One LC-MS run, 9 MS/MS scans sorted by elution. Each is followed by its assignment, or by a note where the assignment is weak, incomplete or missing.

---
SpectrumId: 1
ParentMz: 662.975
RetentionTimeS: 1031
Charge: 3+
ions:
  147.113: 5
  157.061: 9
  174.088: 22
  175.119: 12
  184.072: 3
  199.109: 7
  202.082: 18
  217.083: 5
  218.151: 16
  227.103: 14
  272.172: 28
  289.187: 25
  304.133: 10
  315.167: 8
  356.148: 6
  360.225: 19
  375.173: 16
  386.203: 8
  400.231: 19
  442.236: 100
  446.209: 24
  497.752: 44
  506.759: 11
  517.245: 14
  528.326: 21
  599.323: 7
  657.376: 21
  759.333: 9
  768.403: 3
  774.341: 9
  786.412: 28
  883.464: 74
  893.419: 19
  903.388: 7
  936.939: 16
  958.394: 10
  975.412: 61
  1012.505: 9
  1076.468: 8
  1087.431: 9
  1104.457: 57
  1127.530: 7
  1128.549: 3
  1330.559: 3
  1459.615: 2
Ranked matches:
1) NSGSREQTDEPEEKQPR, probability 0.99
Matched intensity: 76% | Source protein: Zinc finger CCCH domain-containing protein 8 (Zc3h8, Q9JJ48) | Neutral mass: 1985.903 Da
Fragment ions:
175.119 → y1 +R
272.172 → y2 +P
400.231 → y3 +Q
528.326 → y4 +K
786.412 → y6 +EE
883.464 → y7 +P
442.236 → y7^2
1012.505 → y8 +E
506.759 → y8^2
1127.530 → y9 +D
893.419 → y15^2
936.939 → y16^2 +S
202.082 → b2 +NS
759.333 → b7
975.412 → b9 +TD
1104.457 → b10 +E
1330.559 → b12 +PE
768.403 → y6-18
497.752 → y8-18^2
184.072 → b2-18
958.394 → b9-17
1087.431 → b10-17
174.088 → a2
1076.468 → a10
199.109 → int. EP-28
217.083 → int. TD
227.103 → int. EP
356.148 → int. EPE
386.203 → int. EKQ

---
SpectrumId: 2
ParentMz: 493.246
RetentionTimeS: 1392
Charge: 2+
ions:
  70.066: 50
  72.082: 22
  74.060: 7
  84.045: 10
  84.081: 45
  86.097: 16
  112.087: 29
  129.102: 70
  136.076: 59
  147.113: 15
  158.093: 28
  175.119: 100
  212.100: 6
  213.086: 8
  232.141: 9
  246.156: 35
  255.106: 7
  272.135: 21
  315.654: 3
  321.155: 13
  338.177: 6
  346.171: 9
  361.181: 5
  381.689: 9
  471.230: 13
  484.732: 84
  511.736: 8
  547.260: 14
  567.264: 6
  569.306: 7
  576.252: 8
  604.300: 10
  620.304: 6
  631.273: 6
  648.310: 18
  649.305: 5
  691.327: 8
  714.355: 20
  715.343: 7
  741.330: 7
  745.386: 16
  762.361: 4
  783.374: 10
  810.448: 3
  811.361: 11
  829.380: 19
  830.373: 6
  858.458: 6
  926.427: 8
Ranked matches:
1) RDFQTYR, probability 0.99
Matched intensity: 52% | Source protein: Serine/threonine-protein kinase PLK1 (Plk1, Q07832) | Neutral mass: 984.477 Da
Fragment ions:
175.119 → y1 +R
338.177 → y2 +Y
714.355 → y5 +FQT
829.380 → y6 +D
272.135 → b2 +RD
547.260 → b4 +FQ
648.310 → b5 +T
811.361 → b6 +Y
158.093 → y1-17
321.155 → y2-17
255.106 → b2-17
631.273 → b5-17
315.654 → b5-18^2
783.374 → a6
484.732 → prec-17^2
74.060 → immonium T
84.045 → immonium Q-17
112.087 → immonium R-17
136.076 → immonium Y

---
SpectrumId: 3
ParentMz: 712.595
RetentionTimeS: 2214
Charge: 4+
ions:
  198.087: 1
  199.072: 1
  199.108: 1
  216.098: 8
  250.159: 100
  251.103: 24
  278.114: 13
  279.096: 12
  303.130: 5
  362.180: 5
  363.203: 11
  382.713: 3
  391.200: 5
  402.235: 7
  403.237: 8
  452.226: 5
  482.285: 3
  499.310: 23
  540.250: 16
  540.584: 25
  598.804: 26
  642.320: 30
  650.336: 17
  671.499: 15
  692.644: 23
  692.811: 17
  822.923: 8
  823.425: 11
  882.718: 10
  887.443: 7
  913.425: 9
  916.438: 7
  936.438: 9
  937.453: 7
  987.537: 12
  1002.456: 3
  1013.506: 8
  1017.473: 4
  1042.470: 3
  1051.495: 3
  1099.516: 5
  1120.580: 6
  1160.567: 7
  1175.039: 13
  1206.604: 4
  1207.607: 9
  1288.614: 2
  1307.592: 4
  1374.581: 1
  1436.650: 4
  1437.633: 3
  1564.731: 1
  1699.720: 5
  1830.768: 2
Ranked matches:
1) YNNWETIEAWIQQVANDNPDLVSK, probability 0.60
Neutral mass: 2846.351 Da
Fragment ions:
887.443 → y8
650.336 → y12^2
278.114 → b2 +YN
1307.592 → b10

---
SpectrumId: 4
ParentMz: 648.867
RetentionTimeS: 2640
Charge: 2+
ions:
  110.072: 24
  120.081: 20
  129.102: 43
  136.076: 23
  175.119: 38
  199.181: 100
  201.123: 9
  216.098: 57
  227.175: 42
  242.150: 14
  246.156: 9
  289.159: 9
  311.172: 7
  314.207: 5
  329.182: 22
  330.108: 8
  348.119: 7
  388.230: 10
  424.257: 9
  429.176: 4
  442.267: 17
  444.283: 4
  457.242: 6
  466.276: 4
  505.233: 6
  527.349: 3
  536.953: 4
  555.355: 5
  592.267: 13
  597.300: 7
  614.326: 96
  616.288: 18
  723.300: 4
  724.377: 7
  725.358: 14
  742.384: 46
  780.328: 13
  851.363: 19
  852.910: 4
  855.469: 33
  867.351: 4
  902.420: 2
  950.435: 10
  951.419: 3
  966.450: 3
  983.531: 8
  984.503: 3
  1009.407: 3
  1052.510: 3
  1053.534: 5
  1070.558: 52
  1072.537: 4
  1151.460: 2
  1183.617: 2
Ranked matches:
1) LISQIQPEVNR, probability 0.99
Matched intensity: 70% | Source protein: Lymphocyte-specific helicase (Hells, Q60848) | Neutral mass: 1295.719 Da
Fragment ions:
175.119 → y1 +R
289.159 → y2 +N
388.230 → y3 +V
614.326 → y5 +PE
742.384 → y6 +Q
855.469 → y7 +I
983.531 → y8 +Q
1070.558 → y9 +S
227.175 → b2 +LI
314.207 → b3 +S
442.267 → b4 +Q
555.355 → b5 +I
597.300 → y5-17
724.377 → y6-18
725.358 → y6-17
1053.534 → y9-17
424.257 → b4-18
199.181 → a2
201.123 → int. IS
216.098 → int. SQ
242.150 → int. QI
311.172 → int. ISQ-18
329.182 → int. ISQ
457.242 → int. SQIQ

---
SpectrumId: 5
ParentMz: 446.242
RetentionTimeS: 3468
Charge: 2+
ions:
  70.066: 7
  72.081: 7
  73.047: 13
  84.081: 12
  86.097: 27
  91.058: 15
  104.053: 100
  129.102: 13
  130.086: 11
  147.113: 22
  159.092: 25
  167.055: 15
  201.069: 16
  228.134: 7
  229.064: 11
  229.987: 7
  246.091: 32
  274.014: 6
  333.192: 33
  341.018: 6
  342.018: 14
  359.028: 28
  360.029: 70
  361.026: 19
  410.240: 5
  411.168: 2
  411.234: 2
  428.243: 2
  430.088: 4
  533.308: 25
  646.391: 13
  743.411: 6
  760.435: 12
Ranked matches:
1) MNISLWK, probability 0.99
Matched intensity: 60% | Source protein: Probable JmjC domain-containing histone demethylation protein 2C (Jmjd1c, Q69ZK6) | Neutral mass: 890.469 Da
Fragment ions:
147.113 → y1 +K
333.192 → y2 +W
533.308 → y4 +SL
646.391 → y5 +I
760.435 → y6 +N
246.091 → b2 +MN
129.102 → y1-18
130.086 → y1-17
743.411 → y6-17
229.064 → b2-17
228.134 → int. NI
84.081 → immonium K-17
86.097 → immonium L/I
104.053 → immonium M
159.092 → immonium W

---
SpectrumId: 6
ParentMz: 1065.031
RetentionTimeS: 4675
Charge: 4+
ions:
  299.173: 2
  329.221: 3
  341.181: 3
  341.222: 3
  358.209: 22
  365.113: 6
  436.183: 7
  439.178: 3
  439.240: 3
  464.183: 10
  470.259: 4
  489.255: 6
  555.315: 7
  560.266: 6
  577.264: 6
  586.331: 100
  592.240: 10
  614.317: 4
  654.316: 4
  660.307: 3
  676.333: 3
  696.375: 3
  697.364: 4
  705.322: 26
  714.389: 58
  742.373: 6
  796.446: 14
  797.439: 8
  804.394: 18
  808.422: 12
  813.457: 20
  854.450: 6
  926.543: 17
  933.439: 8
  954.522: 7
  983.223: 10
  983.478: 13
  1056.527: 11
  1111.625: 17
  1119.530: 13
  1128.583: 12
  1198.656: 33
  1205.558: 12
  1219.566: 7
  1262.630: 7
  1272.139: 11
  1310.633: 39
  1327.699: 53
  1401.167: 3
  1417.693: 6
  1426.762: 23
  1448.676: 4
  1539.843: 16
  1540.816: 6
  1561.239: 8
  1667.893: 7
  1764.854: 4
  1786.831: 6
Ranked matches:
1) TVKPPEDQLKPESGEVSSSFNYSMLQHLGQFPPLMPNK, probability 0.60
Neutral mass: 4256.095 Da
Fragment ions:
358.209 → y3 +PNK
489.255 → y4 +M
796.446 → y7 +PPL
1128.583 → y10 +GQF
1561.239 → y28^2
329.221 → b3 +TVK
341.181 → y3-17
1310.633 → b24-18^2

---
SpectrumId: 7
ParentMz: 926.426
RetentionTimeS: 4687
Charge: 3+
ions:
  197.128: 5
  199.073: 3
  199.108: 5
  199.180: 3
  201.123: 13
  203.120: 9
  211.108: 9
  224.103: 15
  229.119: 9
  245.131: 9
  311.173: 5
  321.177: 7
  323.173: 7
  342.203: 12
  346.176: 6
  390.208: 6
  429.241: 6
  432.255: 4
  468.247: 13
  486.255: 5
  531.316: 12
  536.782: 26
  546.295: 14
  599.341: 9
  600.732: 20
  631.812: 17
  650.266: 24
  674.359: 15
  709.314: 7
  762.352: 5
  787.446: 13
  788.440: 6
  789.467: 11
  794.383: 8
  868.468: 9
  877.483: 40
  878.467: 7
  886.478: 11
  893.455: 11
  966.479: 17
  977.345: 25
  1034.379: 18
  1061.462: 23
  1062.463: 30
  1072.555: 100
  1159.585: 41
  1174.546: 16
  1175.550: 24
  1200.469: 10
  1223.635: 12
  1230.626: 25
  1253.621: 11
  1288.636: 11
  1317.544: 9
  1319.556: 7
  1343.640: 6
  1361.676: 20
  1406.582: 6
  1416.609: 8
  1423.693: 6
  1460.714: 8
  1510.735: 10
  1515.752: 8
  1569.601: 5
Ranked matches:
1) SM(ox)DHFDDIGPSVVMASPGMIQNGLSR, probability 0.90
Matched intensity: 44% | Source protein: Cleavage and polyadenylation specificity factor subunit 3 (Cpsf3, Q9QXK7) | Neutral mass: 2776.256 Da
Fragment ions:
432.255 → y4
546.295 → y5 +N
674.359 → y6 +Q
787.446 → y7 +I
1072.555 → y10 +PGM
536.782 → y10^2
1159.585 → y11 +S
1230.626 → y12 +A
1361.676 → y13 +M
1034.379 → b9
1317.544 → b12 +PSV
1416.609 → b13 +V
1343.640 → y13-18
1200.469 → b11-18
600.732 → b11-18^2
650.266 → b12-18^2
201.123 → int. LS
229.119 → int. DI
245.131 → int. MI

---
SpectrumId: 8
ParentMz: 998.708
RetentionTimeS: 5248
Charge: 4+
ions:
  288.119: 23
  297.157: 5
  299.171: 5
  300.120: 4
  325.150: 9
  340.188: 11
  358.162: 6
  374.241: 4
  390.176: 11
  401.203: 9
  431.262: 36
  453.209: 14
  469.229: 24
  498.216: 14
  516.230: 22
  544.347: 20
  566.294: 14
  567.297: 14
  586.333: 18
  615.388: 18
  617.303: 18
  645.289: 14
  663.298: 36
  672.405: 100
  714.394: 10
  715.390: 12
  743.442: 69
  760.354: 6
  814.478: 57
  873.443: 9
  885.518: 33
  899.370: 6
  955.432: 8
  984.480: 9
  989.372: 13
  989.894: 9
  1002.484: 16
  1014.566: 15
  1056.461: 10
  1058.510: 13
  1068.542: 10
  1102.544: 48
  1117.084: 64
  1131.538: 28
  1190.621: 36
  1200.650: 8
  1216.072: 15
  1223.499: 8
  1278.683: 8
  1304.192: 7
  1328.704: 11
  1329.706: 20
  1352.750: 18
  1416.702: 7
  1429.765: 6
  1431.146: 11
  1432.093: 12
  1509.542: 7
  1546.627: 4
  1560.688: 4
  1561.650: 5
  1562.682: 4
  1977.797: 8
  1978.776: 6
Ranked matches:
1) SAELDFPLEEPDSMGGDSGSMDEKDPLGAEAAAGALGQVK, probability 0.90
Matched intensity: 55% | Source protein: Microprocessor complex subunit DGCR8 (Dgcr8, Q9EQM6) | Neutral mass: 3990.803 Da
Fragment ions:
374.241 → y3 +QVK
431.262 → y4 +G
544.347 → y5 +L
615.388 → y6 +A
672.405 → y7 +G
743.442 → y8 +A
814.478 → y9 +A
885.518 → y10 +A
1014.566 → y11 +E
1352.750 → y15
1216.072 → y26^2
1431.146 → y30^2
288.119 → b3 +SAE
401.203 → b4 +L
516.230 → b5 +D
663.298 → b6 +F
760.354 → b7 +P
873.443 → b8 +L
1002.484 → b9 +E
498.216 → b5-18
645.289 → b6-18
984.480 → b9-18
299.171 → int. LGQ
300.120 → int. PDS
340.188 → int. PLE
358.162 → int. ELD
469.229 → int. PLEE
Probable co-eluting peptide: NFQNIFPPSATLHLSNIPPSVTMDDLK, charge 3, m/z 999.51; its peaks: b3 390.176, b5 617.303, y10 1102.544, y13 1416.702

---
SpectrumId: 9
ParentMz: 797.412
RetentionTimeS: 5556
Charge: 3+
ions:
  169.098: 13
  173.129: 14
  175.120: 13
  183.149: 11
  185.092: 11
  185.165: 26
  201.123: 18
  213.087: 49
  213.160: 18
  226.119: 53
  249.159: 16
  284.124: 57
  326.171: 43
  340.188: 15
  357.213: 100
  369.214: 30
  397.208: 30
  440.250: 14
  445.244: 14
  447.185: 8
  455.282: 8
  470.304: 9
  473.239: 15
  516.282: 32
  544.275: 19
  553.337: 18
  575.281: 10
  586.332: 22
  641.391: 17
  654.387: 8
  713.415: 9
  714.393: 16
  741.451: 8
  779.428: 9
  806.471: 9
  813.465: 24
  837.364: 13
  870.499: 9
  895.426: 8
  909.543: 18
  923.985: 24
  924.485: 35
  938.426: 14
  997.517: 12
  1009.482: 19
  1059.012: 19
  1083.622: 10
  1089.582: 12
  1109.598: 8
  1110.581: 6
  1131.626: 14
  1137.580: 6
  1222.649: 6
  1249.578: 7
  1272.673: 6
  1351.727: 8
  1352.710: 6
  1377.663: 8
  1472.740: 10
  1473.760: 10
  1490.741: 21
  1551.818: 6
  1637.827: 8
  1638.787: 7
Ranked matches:
1) APDLFPSDFKFDTPVDKLPQL, probability 0.90
Matched intensity: 48% | Source protein: Transcription initiation factor IIB (Gtf2b, P62915) | Neutral mass: 2389.214 Da
Fragment ions:
357.213 → y3 +PQL
470.304 → y4 +L
713.415 → y6 +DK
909.543 → y8 +PV
1272.673 → y11 +FDT
923.985 → y16^2
997.517 → y17^2 +F
169.098 → b2 +AP
284.124 → b3 +D
397.208 → b4 +L
544.275 → b5 +F
340.188 → y3-17
369.214 → a4
516.282 → a5
326.171 → int. PDL
440.250 → int. PVDK
445.244 → int. LFPS
447.185 → int. FPSD
473.239 → int. PDLF
553.337 → int. PVDKL
575.281 → int. PSDFK
924.485 → y16^2 isotope

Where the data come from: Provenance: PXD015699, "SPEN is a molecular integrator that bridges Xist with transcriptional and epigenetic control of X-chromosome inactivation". Source species: Mus musculus. The protein sample was treated with trypsin for digestion. The peptide ions were fragmented by HCD; the mass spectrometer was Q Exactive HF-X.